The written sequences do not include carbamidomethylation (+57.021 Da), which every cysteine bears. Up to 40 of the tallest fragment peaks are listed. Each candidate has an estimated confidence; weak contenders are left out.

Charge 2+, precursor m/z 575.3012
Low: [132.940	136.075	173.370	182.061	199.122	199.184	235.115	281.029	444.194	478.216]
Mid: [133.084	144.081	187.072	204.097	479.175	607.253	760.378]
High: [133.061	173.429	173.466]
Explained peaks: {"133.061": "y(1)", "136.075": "imm. Y", "187.072": "y(2)-17", "204.097": "y(2)", "478.216": "b(3)", "607.253": "b(4)"}
Likeliest peptide: YWQEILIAN
Conf.: 0.99
Mods: none
Formula: C55H80N12O15
Error: +1.1 ppm
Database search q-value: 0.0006
Protein's organism: Fusobacterium nucleatum

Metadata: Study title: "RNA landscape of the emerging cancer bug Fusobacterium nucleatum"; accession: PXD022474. Source species: Fusobacterium nucleatum subsp. nucleatum ATCC 23726. Conditions of this sample: strain: ATCC 23726. The proteins had been digested by trypsin. Peptides were fragmented with HCD and the spectra were recorded on Orbitrap Fusion.